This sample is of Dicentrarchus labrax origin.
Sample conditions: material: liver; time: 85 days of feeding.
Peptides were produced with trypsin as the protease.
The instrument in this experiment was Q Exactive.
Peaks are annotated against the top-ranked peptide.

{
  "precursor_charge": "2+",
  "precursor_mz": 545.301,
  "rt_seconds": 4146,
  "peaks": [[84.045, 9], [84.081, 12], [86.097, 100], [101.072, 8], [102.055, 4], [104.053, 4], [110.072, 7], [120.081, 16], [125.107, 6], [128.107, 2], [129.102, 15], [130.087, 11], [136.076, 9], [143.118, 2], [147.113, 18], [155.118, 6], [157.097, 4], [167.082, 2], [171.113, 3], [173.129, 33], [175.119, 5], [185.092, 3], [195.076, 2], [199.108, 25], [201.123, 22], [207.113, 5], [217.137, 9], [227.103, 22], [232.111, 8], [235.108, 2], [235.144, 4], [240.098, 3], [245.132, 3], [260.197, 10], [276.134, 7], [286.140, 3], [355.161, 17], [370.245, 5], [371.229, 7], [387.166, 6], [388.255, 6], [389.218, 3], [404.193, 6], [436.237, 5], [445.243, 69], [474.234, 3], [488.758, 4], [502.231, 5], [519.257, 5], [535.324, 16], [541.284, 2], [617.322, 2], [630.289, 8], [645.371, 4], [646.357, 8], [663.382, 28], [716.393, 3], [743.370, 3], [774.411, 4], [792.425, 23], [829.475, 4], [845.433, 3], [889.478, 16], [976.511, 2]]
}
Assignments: y1 +K 147.113; y2 +L 260.197; y3 +Q 388.255; y4 +F 535.324; y5 +Q 663.382; y6 +E 792.425; y7 +P 889.478; y7^2+ 445.243; y8 +S 976.511; y8^2+ 488.758; b2 +LS 201.123; y1-H2O 129.102; y1-NH3 130.087; y3-H2O 370.245; y3-NH3 371.229; y5-NH3 646.357; y6-H2O 774.411; y7-H2O^2+ 436.237; a2 173.129; internal-SP-CO 157.097; internal-SP-H2O 167.082; internal-SP 185.092; internal-PE-CO 199.108; internal-PE 227.103; internal-QF 276.134; internal-PEQ 355.161; internal-FQL 389.218; internal-QFQ 404.193; internal-PEQF 502.231; internal-PEQFQ 630.289; internal-PEQFQL 743.370; immonium E-H2O 84.045; immonium K-NH3 84.081; immonium L/I 86.097; immonium Q 101.072; immonium E 102.055; immonium F 120.081
Likeliest peptide: LSPEQFQLK
Chance of being right: 0.99
Molecular formula: C50H80N12O15; Calculated mass: 1088.5866 Da; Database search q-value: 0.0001; Observed mass: 1088.587 Da